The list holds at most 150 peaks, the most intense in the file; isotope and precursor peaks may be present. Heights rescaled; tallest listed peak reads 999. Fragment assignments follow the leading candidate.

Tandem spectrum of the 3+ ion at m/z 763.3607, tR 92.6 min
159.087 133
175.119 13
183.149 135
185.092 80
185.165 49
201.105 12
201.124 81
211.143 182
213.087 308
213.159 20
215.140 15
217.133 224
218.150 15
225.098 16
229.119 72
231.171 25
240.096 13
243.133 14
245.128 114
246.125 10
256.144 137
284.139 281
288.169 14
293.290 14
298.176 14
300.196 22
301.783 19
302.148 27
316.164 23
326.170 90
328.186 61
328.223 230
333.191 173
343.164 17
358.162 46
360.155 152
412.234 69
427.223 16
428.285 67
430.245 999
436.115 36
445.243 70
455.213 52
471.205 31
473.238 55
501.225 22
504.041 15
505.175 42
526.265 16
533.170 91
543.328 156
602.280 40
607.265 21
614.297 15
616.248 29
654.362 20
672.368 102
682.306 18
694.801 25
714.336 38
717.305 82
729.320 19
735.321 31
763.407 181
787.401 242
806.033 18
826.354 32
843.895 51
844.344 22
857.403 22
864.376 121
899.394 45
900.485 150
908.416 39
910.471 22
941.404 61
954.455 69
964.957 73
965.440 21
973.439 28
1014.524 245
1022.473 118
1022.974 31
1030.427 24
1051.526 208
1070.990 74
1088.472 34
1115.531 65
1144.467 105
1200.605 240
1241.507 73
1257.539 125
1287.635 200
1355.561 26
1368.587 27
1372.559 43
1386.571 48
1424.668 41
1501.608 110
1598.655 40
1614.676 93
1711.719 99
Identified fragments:
333.191 → y2 +WK
430.245 → y3 +P
543.328 → y4 +L
672.368 → y5 +E
787.401 → y6 +D
900.485 → y7 +I
1014.524 → y8 +N
1200.605 → y9 +W
1287.635 → y10 +S
843.895 → y13++ +FDH
908.416 → y14++ +E
964.957 → y15++ +I
1022.473 → y16++ +D
1070.990 → y17++ +P
714.336 → y17+++
245.128 → b2 +FP
360.155 → b3 +D
473.238 → b4 +I
602.280 → b5 +E
864.376 → b7 +FD
501.225 → b8++ +H
1088.472 → b9 +S
694.801 → b11++ +WN
316.164 → y2-NH3
412.234 → y3-H2O
654.362 → y5-H2O
217.133 → a2
445.243 → a4
183.149 → int LP-CO
185.092 → int PD-CO
201.124 → int DI-CO
211.143 → int LP
213.087 → int PD
215.140 → int IE-CO
225.098 → int HS
229.119 → int DI
243.133 → int IE
256.144 → int PW-CO
284.139 → int PW
326.170 → int PDI
358.162 → int DIE
455.213 → int PDIE
526.265 → int ELPW
717.305 → int PDIEFD
1022.974 → y16++ iso1
Putative peptide: FPDIEFDHSWNIDELPWK, probability 0.99
Chemical formula: C109H146N24O31
Theoretical neutral mass: 2287.0586 Da
Precursor mass error: +0.7 ppm
Protein match: Mevalonate kinase (SMACR_03091, A0A8S8ZBY9)
Species: Sordaria macrospora

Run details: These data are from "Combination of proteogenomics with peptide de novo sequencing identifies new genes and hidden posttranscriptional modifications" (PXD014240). Source organism: Sordaria macrospora. Sample details: strain: R19027 (wild type); genotype: wild type; genome: PRJNA391581; material: mycelium; time: 7 days; medium: BMM liquid medium; method: trypsin digestion, pH 8. The protease here was trypsin.